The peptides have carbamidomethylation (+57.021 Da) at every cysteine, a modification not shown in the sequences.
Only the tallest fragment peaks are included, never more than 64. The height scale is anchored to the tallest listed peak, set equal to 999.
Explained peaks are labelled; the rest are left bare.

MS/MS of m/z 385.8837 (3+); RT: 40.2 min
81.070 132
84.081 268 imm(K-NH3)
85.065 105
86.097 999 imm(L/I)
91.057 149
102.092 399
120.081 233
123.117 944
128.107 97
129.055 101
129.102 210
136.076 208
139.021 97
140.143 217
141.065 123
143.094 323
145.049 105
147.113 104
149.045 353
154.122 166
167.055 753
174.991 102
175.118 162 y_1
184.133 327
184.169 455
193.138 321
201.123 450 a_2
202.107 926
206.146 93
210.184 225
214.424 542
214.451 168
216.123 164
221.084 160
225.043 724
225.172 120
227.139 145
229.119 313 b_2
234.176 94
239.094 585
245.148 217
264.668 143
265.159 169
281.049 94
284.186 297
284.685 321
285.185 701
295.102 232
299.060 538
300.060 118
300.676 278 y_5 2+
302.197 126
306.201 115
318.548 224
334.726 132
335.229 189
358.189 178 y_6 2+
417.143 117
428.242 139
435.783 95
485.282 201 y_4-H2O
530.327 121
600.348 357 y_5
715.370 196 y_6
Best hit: LDLVDPEKAR (high)
Explained intensity: 19%
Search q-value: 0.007
Source protein: Dynamin-like GTPase MGM1, mitochondrial (MGM1, P32266)
Protein positions: 387-396
Species: Saccharomyces cerevisiae

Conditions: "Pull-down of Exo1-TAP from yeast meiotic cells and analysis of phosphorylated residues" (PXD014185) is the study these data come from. Species: Saccharomyces cerevisiae. The sample: strain: VBD2070; material: meiotic cells; genotype: ndt80 deletion, Exo1-TAP, inducible CDC5; treatment: CDC5 induction; time: 8 h 15 min in meiosis (1 h 15 min after CDC5 induction); medium: sporulation medium; extract: Exo1-TAP pull-down, excised gel band. Proteins were cut into peptides with trypsin. Mass spectrometer: Q Exactive HF-X. Fragmentation method: HCD.